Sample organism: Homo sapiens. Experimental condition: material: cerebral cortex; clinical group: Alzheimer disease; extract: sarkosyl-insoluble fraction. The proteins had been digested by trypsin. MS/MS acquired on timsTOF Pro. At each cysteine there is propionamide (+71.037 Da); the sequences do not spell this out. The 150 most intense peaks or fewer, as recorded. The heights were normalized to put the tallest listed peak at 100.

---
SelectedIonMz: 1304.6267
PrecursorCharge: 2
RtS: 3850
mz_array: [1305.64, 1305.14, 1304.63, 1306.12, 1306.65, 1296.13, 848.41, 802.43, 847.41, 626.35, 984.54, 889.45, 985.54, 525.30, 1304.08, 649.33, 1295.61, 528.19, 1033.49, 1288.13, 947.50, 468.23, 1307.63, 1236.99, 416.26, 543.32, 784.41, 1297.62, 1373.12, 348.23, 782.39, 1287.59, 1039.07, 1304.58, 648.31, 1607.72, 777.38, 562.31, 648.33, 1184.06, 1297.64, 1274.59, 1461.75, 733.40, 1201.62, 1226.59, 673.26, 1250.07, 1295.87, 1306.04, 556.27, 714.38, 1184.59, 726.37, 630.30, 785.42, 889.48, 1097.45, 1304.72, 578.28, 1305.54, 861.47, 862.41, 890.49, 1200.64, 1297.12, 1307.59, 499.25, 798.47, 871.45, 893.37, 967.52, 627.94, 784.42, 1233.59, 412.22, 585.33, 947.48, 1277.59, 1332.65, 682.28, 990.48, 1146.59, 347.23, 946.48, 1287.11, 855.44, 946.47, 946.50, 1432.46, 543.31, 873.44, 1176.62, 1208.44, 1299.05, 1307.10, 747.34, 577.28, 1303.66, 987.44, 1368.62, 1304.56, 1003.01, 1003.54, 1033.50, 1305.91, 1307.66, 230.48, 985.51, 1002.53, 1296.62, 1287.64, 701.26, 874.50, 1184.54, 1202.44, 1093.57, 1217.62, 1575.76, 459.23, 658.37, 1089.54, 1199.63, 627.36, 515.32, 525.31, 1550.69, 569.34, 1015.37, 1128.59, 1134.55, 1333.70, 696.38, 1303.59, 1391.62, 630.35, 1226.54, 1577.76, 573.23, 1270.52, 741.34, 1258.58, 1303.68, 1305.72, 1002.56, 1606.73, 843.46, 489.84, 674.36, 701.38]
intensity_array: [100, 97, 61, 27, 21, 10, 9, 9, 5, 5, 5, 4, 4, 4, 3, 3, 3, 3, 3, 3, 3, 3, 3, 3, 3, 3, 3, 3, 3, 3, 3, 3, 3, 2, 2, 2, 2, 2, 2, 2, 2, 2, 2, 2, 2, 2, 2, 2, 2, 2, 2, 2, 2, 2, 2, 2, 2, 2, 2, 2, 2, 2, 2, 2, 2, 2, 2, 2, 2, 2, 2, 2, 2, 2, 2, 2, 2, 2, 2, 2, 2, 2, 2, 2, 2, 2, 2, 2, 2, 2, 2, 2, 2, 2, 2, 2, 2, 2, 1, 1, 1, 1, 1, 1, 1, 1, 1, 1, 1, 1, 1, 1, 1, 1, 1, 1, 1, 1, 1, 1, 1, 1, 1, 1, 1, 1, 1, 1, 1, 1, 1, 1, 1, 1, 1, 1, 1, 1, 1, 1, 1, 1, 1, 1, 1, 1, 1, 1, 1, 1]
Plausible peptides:
1) IQTSLTSASLGSADENSVAQADDSLK (high, 99%)
PTMs: none
Bond coverage: 14 of 25
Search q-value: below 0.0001
Species: Homo sapiens
Precursor neutral mass: 2607.239 Da
Interpreted peaks:
y3	347.23
y5	577.28
y6	648.31
y8	847.41
y9	946.48
y10	1033.50
y13	1391.62
y16	1606.73
y21^2	1033.49
y24^2	1184.06
b5	543.32
b8	802.43
b9	889.45
b10	1002.53
b12	1146.59
b13	1217.62
b14	1332.65
b16	1575.76
y6-H2O	630.30
y12-H2O	1258.58
b4-H2O	412.22
b5-H2O	525.30
b6-H2O	626.35
b8-H2O	784.42
b9-H2O	871.45
b10-H2O	984.54
b10-NH3	985.51
b12-H2O	1128.59
b13-H2O	1199.63
precursor-H2O^2	1295.61
precursor-NH3^2	1296.13
precursor^2	1304.63
b6-H2O+i	627.36
y9+i	947.48
b10-H2O+i	985.54
b10+i	1003.54
precursor^2+i	1305.14
precursor^2+2i	1305.64